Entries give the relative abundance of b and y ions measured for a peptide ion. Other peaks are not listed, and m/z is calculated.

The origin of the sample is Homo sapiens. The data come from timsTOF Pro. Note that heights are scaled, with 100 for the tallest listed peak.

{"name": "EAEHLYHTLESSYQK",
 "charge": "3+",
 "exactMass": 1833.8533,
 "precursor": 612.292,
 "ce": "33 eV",
 "masses": [438.235, 467.188, 478.240, 580.273, 612.288, 612.299, 741.341, 743.336, 753.373, 817.894, 853.413, 854.425, 955.473, 981.442, 1310.601],
 "heights": [40, 53, 8, 42, 100, 45, 58, 33, 43, 57, 51, 41, 40, 52, 60],
 "annotation": ["y3", "b4", "y8++", "b5", "b10++", "y5", "y6", "b6", "y12++", "y13++", "y14++", "y7", "y8", "b8", "b11"]}

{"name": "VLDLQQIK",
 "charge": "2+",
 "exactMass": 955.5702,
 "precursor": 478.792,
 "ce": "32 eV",
 "masses": [260.197, 328.187, 388.255, 516.314, 629.398, 744.425, 857.509],
 "heights": [70, 60, 30, 100, 64, 55, 79],
 "annotation": ["y2", "b3", "y3", "y4", "y5", "y6", "y7"]}

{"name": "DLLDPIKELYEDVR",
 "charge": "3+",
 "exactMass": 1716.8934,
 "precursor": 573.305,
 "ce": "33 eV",
 "masses": [229.118, 274.187, 518.257, 582.817, 631.343, 667.366, 681.320, 688.856, 794.404, 923.447, 924.504, 1051.542],
 "heights": [81, 100, 40, 65, 72, 87, 34, 94, 37, 54, 36, 33],
 "annotation": ["b2", "y2", "y4", "y9++", "y10++", "b6", "y5", "y11++", "y6", "y7", "b8", "y8"]}

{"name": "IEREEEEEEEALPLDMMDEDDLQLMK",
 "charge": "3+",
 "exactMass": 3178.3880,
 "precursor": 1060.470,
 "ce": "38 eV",
 "masses": [391.237, 519.296, 528.278, 651.770, 687.289, 743.831, 747.407, 786.363, 847.378, 848.899, 991.477, 1395.086, 1483.611, 1693.748],
 "heights": [55, 68, 13, 61, 100, 35, 61, 7, 72, 59, 23, 56, 32, 28],
 "annotation": ["y3", "y4", "b4", "b10++", "b11++", "b12++", "y6", "b6", "y14++", "b14++", "y8", "b23++", "y12", "y14"]}